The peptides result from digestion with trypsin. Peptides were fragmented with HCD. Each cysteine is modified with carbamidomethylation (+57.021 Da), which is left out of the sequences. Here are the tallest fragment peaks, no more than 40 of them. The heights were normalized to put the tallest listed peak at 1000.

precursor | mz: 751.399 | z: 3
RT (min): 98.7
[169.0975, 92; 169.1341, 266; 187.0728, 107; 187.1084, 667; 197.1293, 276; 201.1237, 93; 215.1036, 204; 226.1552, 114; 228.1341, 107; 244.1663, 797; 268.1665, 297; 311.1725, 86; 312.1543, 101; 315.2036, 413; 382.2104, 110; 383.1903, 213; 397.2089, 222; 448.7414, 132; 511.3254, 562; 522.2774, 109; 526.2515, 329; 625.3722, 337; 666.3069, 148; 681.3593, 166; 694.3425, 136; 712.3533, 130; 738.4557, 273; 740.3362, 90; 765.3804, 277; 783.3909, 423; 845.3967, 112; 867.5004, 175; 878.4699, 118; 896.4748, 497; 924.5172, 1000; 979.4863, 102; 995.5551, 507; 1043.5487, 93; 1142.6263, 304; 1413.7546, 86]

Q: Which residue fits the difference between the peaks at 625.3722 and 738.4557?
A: The residue matching the gap of 113.0835 is leucine or isoleucine (L/I), residue mass 113.0841.

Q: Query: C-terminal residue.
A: K, lysine.

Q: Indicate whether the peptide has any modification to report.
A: Negative.

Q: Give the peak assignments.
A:
244.17  y2
315.20  y3
511.33  y5
625.37  y6
738.46  y7
867.50  y8
924.52  y9
995.56  y10
1142.63  y11
215.10  b2
312.15  b3
226.16  y2-H2O
979.49  b10-H2O
187.11  a2
169.10  int AP
169.13  int VP-CO
187.07  int GE
197.13  int VP
228.13  int LN
268.17  int PVA
311.17  int NPV
382.21  int NPVA
397.21  int PVAE
526.25  int PVAEE

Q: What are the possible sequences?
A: {"DVPVAEEVSALFAGELNPVAPK": "high"}

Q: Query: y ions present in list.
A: y2, y3, y5, y6, y7, y8, y9, y10 and y11.

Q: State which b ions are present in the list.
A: b2 and b3.